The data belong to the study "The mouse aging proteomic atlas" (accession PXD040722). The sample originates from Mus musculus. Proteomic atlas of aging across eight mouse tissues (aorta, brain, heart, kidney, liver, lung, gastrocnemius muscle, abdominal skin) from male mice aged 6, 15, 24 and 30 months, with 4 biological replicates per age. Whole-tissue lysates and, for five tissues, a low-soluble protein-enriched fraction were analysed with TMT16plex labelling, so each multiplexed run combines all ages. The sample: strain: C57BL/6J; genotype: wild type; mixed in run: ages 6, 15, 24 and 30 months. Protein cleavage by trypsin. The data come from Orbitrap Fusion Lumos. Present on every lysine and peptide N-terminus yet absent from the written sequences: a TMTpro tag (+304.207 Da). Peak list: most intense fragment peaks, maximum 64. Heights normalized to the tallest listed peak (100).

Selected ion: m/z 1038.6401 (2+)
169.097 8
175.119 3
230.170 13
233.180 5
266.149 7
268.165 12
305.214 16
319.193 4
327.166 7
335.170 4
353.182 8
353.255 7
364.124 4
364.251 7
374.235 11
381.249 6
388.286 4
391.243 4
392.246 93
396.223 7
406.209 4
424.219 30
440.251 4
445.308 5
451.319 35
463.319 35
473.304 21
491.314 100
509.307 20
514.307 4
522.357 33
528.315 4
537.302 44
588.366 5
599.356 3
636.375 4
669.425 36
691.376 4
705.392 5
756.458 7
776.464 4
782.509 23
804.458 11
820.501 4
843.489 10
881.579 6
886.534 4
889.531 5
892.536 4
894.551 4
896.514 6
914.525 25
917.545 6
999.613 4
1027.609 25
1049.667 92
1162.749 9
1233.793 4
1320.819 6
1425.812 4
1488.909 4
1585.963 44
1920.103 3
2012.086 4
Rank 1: SVPPASAIPAVIFAK (99%)
Modified residues: only the fixed ones | Elemental formula: C86[13C]14H164N18[15N]4O24 | Explained intensity: 83% | From protein: Secernin-2 (Scrn2, Q8VCA8) | Protein positions: 17-31 | Protein's organism: Mus musculus | Precursor neutral mass: 2075.266 Da | Cleavage: one end was not made by the enzyme | Order not fixed by the main ion series: P4-A5, P9-A10
Marked peaks:
mz,ion
451.319,y1+
522.357,y2+
669.425,y3+
782.509,y4+
881.579,y5+
1049.667,y7+
1162.749,y8+
1233.793,y9+
1320.819,y10+
1488.909,y12+
1585.963,y13+
392.246,b1+
491.314,b2+
588.366,b3+
756.458,b5+
843.489,b6+
914.525,b7+
1027.609,b8+
473.304,b2-H2O+
896.514,b7-H2O+
364.251,a1+
463.319,a2+
886.534,a7+
999.613,a8+
169.097,int(PA)
266.149,int(PPA)
268.165,int(PAV)
327.166,int(PASA)
353.182,int(PPAS)
381.249,int(IPAV)
424.219,int(PPASA)
440.251,int(PASAI)
528.315,int(PAVIF)
537.302,int(PPASAI)
599.356,int(PAVIFA)
305.214,cleaved tag